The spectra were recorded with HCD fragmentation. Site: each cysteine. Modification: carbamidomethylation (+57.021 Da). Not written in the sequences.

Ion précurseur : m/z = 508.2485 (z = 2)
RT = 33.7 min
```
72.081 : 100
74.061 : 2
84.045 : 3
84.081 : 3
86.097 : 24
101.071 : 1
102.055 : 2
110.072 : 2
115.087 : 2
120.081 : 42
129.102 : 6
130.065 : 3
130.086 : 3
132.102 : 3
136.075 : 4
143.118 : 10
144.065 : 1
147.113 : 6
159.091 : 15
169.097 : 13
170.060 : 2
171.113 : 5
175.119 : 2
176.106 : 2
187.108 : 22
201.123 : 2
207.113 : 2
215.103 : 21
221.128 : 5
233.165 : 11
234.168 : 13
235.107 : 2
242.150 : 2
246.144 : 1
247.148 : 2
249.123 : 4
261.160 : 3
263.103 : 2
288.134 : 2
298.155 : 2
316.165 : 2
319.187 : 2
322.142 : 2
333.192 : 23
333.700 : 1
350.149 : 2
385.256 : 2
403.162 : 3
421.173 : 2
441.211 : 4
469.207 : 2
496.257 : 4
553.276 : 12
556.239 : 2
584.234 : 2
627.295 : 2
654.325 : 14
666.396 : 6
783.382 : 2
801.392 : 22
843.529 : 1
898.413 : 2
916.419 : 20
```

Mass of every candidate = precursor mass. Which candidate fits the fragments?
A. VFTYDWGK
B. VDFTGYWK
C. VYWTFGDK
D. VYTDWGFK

B.

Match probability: 99%
Fragment annotation:
  147.113 y1
  333.192 y2
  496.257 y3
  553.276 y4
  654.325 y5
  801.392 y6
  916.419 y7
  215.103 b2
  129.102 y1-H2O
  130.086 y1-NH3
  316.165 y2-NH3
  783.382 y6-H2O
  898.413 y7-H2O
  187.108 a2
  221.128 internal FT-CO
  235.107 internal DF-CO
  249.123 internal FT
  263.103 internal DF
  322.142 internal TGY
  350.149 internal YW
  421.173 internal DFTG
  469.207 internal FTGY
  72.081 immonium V
  74.061 immonium T
  84.081 immonium K-NH3
  120.081 immonium F
  136.075 immonium Y
  159.091 immonium W